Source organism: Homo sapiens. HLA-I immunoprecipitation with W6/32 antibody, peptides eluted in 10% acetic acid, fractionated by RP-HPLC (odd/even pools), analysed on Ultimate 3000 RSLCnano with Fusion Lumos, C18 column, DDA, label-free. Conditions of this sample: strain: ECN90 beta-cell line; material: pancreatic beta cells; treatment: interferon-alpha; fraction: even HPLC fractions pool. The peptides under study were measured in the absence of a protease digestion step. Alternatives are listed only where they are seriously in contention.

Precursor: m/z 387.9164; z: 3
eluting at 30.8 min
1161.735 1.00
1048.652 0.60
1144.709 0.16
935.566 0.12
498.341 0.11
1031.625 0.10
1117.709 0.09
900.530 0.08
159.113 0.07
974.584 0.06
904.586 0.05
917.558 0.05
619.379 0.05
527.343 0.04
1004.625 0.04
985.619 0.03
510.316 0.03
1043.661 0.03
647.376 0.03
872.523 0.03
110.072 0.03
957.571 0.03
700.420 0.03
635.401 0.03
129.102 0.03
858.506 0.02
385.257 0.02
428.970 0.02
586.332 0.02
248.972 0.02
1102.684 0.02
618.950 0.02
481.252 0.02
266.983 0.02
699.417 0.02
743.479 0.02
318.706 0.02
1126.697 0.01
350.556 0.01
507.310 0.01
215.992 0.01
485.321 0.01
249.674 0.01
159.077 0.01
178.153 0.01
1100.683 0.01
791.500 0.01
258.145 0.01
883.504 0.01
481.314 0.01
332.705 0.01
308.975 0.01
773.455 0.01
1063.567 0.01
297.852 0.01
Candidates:
#1 TRLRHPRLL - high
PTMs: none
Precursor mass error: +1.7 ppm
Share of listed intensity explained: 46%
Bond coverage: 5 of 8
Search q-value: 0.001
Source protein: SCY1-like protein 2 (SCYL2, Q6P3W7)
Protein positions: 94-102
Protein's organism: Homo sapiens
Stretches of unproven order: T1-R2, P6-R7
Interpreted peaks: imm(H) 110.07, y4^2+ 249.67, b5^2+ 332.71, y4-NH3 481.31, y4 498.34, b8-NH3^2+ 507.31, b4-NH3 510.32, b4 527.34, y5 635.40, b5-NH3 647.38, y6 791.50, b7-NH3 900.53, y7 904.59, b7 917.56, y8-NH3 1043.66, precursor 1161.74